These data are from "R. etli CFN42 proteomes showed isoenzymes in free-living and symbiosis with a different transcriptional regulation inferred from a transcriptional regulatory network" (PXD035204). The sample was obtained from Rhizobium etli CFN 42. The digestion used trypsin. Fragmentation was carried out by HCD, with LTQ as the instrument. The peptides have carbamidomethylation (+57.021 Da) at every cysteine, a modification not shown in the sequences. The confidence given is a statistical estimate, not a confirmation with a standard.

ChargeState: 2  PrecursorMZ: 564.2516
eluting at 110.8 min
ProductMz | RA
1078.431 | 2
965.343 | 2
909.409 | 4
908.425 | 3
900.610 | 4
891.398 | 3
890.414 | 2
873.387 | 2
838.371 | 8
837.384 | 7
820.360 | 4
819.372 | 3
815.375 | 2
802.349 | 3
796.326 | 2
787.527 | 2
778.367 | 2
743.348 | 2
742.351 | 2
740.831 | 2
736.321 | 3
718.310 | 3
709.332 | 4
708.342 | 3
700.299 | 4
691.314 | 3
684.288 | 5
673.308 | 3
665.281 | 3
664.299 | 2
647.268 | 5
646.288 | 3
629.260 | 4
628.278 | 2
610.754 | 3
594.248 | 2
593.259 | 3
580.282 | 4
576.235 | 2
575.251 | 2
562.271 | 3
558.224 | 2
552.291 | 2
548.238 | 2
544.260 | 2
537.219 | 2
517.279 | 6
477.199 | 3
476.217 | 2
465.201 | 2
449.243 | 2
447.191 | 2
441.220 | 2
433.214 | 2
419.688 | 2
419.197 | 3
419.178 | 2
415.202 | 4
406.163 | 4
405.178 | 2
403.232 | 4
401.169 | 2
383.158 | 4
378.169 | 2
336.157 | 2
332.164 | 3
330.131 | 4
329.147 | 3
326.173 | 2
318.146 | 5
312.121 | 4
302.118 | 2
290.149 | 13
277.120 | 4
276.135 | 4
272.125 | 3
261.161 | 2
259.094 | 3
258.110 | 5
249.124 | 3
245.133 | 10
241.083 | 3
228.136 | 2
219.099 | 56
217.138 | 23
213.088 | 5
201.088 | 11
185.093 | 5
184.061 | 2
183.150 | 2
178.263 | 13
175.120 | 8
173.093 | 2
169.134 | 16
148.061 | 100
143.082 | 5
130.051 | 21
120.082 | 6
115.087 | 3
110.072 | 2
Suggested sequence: LMSTFQ(deam)EAAE [confident]
Chemical formula: C48H74N10O19S
Precursor mass error: +3.0 ppm
Intensity explained: 60%
Bonds covered: 8 of 9
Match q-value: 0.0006
Protein's organism: Rhizobium etli
Measured neutral mass: 1126.489 Da
Residues the ladder does not order: L1-M2
Peak labels:
- 148.061: y1
- 219.099: y2
- 217.138: a2
- 130.051: y1-H2O
- 201.088: y2-H2O
- 245.133: b2
- 838.371: b7
- 120.082: immonium F
- 143.082: int(AA)
- 318.146: int(STF-H2O)
- 406.163: int(FQ(deam)E)
- 277.120: int(FQ(deam))
- 709.332: b6
- 580.282: b5
- 820.360: b7-H2O
- 312.121: int(Q(deam)EA-H2O)
- 415.202: b4-H2O
- 330.131: int(Q(deam)EA)
- 909.409: b8
- 891.398: b8-H2O
- 332.164: b3
- 272.125: y3-H2O
- 477.199: int(FQ(deam)EA)
- 259.094: int(Q(deam)E)
- 562.271: b5-H2O
- 241.083: int(Q(deam)E-H2O)
- 691.314: b6-H2O
- 249.124: int(TF)
- 115.087: int(AA-CO)
- 552.291: a5
- 465.201: int(STFQ(deam))
- 378.169: int(TFQ(deam))
- 401.169: y4-H2O
- 433.214: b4
- 419.178: y4
- 336.157: int(STF)